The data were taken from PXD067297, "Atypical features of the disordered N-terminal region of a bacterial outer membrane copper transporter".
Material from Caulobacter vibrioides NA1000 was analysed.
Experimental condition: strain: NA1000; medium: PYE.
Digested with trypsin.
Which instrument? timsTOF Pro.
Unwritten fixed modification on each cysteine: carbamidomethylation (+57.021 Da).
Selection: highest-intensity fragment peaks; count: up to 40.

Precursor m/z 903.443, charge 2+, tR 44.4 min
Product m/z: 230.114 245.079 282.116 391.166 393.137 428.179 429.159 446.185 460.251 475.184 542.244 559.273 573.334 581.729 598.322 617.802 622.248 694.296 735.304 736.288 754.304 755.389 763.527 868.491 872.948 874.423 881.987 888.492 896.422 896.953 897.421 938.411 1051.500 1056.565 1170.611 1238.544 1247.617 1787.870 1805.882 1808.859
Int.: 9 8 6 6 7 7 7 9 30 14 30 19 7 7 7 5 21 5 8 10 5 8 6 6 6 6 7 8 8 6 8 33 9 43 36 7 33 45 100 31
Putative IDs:
1) QTSEIPVIMLTSKDDE (fairly high, 90%)
Molecular formula: C76H128N18O30S
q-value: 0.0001
Observed mass: 1804.871 Da
Labelled peaks:
- b2, 230.114
- y2-H2O, 245.079
- b4-H2O, 428.179
- b4-NH3, 429.159
- b4, 446.185
- b5-NH3, 542.244
- b5, 559.273
- y6, 694.296
- b7, 755.389
- b8, 868.491
- y8, 938.411
- y9, 1051.500
- y11, 1247.617
- p, 1805.882